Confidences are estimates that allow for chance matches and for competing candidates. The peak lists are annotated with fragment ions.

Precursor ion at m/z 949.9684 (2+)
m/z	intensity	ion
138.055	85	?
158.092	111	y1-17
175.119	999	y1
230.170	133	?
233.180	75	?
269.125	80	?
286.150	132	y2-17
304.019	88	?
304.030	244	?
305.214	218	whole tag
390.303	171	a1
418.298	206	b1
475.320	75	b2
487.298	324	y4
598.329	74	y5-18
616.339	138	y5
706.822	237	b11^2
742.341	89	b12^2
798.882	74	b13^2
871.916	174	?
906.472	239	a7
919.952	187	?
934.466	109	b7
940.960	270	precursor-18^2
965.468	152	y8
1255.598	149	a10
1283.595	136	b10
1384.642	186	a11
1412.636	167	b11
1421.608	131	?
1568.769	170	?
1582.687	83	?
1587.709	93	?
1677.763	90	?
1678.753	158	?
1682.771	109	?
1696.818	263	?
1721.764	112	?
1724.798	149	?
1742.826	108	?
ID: [+304.2071]-IGGHGGEYGEEALQR plus a sodium ion in place of a proton (+21.982 Da), site not determined (high, 90%)
Observed mass: 1897.922 Da

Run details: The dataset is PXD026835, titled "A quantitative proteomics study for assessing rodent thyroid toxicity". Sample organism: Rattus norvegicus. Sample details: strain: Wistar (RjHan:WI), male; material: liver; fraction: 2. Proteolytic enzyme: trypsin. Fragment spectra were generated by HCD and measured on Q Exactive HF.